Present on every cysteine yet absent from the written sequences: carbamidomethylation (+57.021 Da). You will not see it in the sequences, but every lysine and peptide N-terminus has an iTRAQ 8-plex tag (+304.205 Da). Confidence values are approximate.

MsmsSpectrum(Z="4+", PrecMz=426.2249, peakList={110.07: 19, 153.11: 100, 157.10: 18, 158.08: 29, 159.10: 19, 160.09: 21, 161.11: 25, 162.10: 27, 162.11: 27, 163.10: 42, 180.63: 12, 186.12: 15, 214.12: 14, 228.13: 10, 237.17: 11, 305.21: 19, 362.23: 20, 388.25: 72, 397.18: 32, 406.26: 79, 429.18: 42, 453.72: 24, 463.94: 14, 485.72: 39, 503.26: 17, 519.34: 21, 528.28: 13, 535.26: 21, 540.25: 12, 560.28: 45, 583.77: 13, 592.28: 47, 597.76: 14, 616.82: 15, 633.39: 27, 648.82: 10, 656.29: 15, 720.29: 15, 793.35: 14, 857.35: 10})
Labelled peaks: 720.29 [y5], 857.35 [y6 +H], 429.18 [y6++], 485.72 [y7++ +L], 535.26 [y8++ +V], 592.28 [y9++ +N], 648.82 [y10++ +L], 406.26 [b1 +T], 519.34 [b2 +L], 633.39 [b3 +N], 656.29 [y5-CH4SO], 793.35 [y6-CH4SO], 397.18 [y6-CH4SO++], 453.72 [y7-CH4SO++], 503.26 [y8-CH4SO++], 560.28 [y9-CH4SO++], 583.77 [y9-NH3++], 616.82 [y10-CH4SO++], 110.07 [immonium H], 305.21 [intact tag]
Proposed sequence: TLNVLHNHM(ox)M(ox)R - confident, 99%
Molecular formula: C64[13C]7H120N23[15N]O20S2
Precursor mass error: -3.1 ppm
Species: Phaeodactylum tricornutum

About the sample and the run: The origin of the sample is Phaeodactylum tricornutum. Recorded for this sample: material: cells. The peptides come from proteins digested with trypsin. Acquisition instrument: LTQ Orbitrap Velos.